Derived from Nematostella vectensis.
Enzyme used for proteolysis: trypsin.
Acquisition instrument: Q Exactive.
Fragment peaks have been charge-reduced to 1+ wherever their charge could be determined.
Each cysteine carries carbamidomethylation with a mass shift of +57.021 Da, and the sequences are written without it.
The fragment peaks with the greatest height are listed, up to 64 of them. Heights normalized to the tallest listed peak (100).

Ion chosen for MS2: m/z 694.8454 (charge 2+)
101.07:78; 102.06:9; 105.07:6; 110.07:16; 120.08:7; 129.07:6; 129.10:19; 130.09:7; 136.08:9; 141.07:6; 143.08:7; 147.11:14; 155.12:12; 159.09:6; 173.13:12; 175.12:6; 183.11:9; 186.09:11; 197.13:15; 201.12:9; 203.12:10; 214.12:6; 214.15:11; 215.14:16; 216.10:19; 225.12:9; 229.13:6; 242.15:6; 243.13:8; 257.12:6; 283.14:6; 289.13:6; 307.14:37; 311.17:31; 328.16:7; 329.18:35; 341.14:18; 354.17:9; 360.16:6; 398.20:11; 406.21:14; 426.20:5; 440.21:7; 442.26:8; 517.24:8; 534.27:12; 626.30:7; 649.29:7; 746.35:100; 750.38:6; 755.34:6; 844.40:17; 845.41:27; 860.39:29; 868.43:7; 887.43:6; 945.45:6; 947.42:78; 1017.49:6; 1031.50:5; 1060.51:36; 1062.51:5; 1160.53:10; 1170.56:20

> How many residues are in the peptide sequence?
12 residues in total.

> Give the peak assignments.
immonium Q	101.07
y1-18	129.10
y1-17	130.09
y1	147.11
a2	173.13
b2-18	183.11
b2	201.12
internal-QL-28	214.15
internal-SQ	216.10
internal-QL	242.15
y2-18	289.13
y2	307.14
b3-18	311.17
b3	329.18
internal-PDQ	341.14
y3	406.21
internal-PDQV	440.21
b4	442.26
y4-17	517.24
y4	534.27
y5	649.29
y6	746.35
y7	860.39
y8	947.42
y9	1060.51
y10-18	1170.56

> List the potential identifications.
LSQLSNPDQVCK [0.99]